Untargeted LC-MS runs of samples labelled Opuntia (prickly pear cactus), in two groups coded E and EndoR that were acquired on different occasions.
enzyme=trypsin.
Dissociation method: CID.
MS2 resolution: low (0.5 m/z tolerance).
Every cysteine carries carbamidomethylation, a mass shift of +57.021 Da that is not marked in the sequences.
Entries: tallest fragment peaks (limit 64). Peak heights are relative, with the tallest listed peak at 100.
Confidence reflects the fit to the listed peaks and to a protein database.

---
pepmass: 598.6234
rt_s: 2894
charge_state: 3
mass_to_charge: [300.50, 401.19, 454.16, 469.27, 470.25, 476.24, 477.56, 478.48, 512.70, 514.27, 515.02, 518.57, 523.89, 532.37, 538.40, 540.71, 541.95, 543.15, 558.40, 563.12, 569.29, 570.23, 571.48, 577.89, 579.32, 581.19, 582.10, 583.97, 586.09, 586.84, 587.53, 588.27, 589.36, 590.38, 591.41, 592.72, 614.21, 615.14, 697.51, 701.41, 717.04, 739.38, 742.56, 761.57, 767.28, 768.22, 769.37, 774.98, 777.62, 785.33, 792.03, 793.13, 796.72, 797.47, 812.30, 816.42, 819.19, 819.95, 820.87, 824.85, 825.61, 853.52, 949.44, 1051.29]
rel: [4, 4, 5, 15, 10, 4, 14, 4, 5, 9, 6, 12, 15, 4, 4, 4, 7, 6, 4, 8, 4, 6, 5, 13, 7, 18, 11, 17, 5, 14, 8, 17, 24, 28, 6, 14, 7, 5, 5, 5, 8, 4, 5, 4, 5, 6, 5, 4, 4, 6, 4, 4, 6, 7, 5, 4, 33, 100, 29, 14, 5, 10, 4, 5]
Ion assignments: 767.28 is y6; 469.27 is y8++ +GL; 697.51 is y14++; 797.47 is y16++ +EA; 401.19 is b4; 614.21 is b7 +AAA; 514.27 is b12++; 824.85 is b17++; 454.16 is b5-H2O; 592.72 is parent-H2O+++
Shortlist:
1) AEEAAAAAGDGLSEFQ(+0.98)KK [0.65]